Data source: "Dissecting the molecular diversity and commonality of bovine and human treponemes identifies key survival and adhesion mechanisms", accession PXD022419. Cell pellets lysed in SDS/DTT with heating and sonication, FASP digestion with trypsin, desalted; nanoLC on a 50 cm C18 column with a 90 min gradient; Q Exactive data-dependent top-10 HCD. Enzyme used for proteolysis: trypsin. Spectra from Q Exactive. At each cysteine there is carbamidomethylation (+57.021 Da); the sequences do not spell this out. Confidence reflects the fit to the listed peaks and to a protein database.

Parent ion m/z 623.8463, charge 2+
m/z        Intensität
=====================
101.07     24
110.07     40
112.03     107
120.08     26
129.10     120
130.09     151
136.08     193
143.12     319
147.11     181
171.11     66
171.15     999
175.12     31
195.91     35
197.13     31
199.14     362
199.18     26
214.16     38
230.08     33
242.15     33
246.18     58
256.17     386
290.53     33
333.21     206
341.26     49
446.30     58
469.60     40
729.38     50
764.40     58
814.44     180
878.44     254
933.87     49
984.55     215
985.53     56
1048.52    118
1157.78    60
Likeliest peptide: VVGINGNM[+15.9949]ISVK
Conf.: firm, 99%
Alternatives: none found
PTMs: oxidation on M8
Formula: C53H95N15O17S
Monoisotopic mass: 1245.6751 Da
Precursor mass error: +2.4 ppm
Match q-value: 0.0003
Ions assigned:
147.11  y1
246.18  y2
333.21  y3
446.30  y4
764.40  y7
878.44  y8
199.14  b2
256.17  b3
129.10  y1-18
130.09  y1-17
984.55  y10-64
171.15  a2
143.12  internal GI-28
171.11  internal GI